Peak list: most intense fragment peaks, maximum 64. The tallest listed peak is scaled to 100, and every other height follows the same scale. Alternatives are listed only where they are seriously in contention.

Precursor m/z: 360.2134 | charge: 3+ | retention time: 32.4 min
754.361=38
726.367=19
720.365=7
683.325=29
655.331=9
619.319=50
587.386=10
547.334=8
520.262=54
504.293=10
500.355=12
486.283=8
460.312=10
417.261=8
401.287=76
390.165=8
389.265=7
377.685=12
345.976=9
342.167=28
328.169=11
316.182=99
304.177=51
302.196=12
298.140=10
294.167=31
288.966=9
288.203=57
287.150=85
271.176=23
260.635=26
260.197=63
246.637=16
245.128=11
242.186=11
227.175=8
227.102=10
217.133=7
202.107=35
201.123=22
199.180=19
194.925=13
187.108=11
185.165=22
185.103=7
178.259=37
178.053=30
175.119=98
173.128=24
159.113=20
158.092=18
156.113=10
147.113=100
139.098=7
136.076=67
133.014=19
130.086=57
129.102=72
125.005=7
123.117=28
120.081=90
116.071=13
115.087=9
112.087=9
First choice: FRISDTVLK
P(correct): 0.99
Close rivals: none close
Mods: none
Chemical formula: C49H83N13O14
Share of listed intensity explained: 36%
Backbone bonds with an ion: 7 of 8
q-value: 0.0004
Peak annotations: 147.113 [y1]; 120.081 [imm F]; 287.150 [b2-NH3]; 129.102 [y1-H2O]; 260.197 [y2]; 130.086 [y1-NH3]; 304.177 [b2]; 619.319 [b5]; 242.186 [y2-H2O]; 504.293 [b4]; 460.312 [y4]; 112.087 [imm R-NH3]; 417.261 [b3]; 486.283 [b4-H2O]; 389.265 [a3]; 720.365 [b6]
Probable second peptide in the scan: RHPEYAVSVLLR (4+), giving 175.119 [y1]; 288.203 [y2]; 294.167 [b2]; 401.287 [y3]; 500.355 [y4]; 520.262 [b4]; 587.386 [y5]; 683.325 [b5]; 754.361 [b6]

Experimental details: enzyme=trypsin. The instrument in this experiment was Orbitrap Fusion Lumos; ions were fragmented by HCD.